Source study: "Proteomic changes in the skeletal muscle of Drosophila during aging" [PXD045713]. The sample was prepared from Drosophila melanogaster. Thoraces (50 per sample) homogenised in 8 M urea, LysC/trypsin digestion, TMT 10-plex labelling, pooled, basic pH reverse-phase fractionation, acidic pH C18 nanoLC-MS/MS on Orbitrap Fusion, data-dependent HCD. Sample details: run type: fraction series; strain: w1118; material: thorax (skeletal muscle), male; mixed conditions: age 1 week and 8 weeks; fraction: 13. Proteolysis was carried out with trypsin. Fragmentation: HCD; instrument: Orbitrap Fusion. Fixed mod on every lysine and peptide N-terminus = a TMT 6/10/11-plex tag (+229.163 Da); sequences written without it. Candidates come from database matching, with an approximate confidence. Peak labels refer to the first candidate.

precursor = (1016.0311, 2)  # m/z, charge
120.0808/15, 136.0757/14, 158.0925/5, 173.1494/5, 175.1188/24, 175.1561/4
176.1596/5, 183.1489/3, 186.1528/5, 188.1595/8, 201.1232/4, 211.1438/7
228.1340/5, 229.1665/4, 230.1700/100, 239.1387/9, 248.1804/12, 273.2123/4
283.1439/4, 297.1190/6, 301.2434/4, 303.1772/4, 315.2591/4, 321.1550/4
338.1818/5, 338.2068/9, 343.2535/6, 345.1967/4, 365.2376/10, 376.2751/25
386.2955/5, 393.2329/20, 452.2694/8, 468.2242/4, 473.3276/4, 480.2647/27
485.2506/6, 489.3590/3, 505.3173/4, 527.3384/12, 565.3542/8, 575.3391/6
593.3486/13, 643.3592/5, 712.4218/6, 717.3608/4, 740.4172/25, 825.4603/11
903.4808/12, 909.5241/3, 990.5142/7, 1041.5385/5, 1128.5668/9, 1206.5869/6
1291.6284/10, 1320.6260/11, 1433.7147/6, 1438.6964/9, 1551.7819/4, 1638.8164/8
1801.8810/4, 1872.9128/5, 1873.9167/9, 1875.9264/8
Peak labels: 175.1188 -> y1 +R, 338.1818 -> y2 +Y, 485.2506 -> y3 +F, 825.4603 -> y6 +NLI, 1041.5385 -> y8 +SE, 1128.5668 -> y9 +S, 1291.6284 -> y10 +Y, 1438.6964 -> y11 +F, 1551.7819 -> y12 +L, 1638.8164 -> y13 +S, 393.2329 -> b1 +Y, 480.2647 -> b2 +S, 593.3486 -> b3 +L, 740.4172 -> b4 +F, 903.4808 -> b5 +Y, 990.5142 -> b6 +S, 1206.5869 -> b8 +SE, 1320.6260 -> b9 +N, 1433.7147 -> b10 +L, 158.0925 -> y1-NH3, 321.1550 -> y2-NH3, 468.2242 -> y3-NH3, 575.3391 -> b3-H2O, 365.2376 -> a1, 452.2694 -> a2, 565.3542 -> a3, 712.4218 -> a4, 201.1232 -> internal SL, 228.1340 -> internal NL, 120.0808 -> imm F, 136.0757 -> imm Y, 230.1700 -> intact tag
Call: YSLFYSSENLIFYR
Assignment confidence: highly likely
Modified residues: only the fixed ones | Molecular formula: C95[13C]4H140N19[15N]O26 | Monoisotopic mass: 2030.0352 Da | Precursor error: +6.1 ppm | Matched intensity: 67% | Bonds covered: 12 of 13 | From protein: LD42063p (Dmel\CG1636, Q9W3G7) | Residues: 121-134 | Taxon: Drosophila melanogaster | Stretches of unproven order: S7-E8